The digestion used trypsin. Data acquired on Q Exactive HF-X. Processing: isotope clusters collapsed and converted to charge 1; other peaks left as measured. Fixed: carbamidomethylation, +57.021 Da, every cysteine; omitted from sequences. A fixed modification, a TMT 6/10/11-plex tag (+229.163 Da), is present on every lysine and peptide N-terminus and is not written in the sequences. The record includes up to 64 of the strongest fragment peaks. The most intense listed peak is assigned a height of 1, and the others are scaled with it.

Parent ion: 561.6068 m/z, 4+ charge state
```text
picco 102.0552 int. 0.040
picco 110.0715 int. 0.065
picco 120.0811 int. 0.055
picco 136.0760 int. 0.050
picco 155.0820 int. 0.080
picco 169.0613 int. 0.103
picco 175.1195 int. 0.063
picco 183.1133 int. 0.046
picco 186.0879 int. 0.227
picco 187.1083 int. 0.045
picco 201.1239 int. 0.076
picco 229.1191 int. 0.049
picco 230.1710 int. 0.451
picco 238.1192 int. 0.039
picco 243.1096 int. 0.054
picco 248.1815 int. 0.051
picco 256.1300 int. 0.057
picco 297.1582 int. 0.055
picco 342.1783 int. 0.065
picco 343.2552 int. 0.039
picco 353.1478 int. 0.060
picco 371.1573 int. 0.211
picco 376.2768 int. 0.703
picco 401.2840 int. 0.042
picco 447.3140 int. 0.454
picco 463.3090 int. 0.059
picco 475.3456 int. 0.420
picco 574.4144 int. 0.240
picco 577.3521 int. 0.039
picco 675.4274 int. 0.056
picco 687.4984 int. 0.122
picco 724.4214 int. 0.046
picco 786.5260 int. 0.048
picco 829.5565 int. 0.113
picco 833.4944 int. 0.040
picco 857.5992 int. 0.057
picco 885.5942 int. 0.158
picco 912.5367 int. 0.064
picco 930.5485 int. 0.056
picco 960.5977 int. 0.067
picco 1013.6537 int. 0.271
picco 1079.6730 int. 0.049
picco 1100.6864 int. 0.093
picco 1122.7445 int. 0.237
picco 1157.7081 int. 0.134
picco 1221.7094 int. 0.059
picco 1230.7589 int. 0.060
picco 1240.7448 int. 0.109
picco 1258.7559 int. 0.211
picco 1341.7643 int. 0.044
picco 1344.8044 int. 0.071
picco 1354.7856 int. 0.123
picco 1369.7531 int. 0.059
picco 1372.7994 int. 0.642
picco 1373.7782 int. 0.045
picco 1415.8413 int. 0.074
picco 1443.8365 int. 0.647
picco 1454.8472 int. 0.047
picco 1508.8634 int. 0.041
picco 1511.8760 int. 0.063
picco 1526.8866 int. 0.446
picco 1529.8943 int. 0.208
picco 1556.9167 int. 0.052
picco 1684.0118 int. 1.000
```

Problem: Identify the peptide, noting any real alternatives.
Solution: AKAGVQSGTNALLVVK (0.99)

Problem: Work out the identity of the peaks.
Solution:
376.2768	y1+
1443.8365	b11+
1372.7994	b10+
230.1710	whole tag
475.3456	y2+
1013.6537	b6+
574.4144	y3+
186.0879	int NA
1258.7559	b9+
885.5942	b5+
1157.7081	b8+
1354.7856	b10-H2O+
687.4984	y4+
1240.7448	b9-H2O+
1100.6864	b7+
1415.8413	a11+
1344.8044	a10+
1230.7589	y10+
857.5992	a5+
1556.9167	b12+
786.5260	b4+

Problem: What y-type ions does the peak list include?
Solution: y1, y2, y3, y4 and y10.

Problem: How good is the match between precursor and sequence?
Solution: Taking 561.6068 as the calculated m/z, the error equals 0.0 ppm.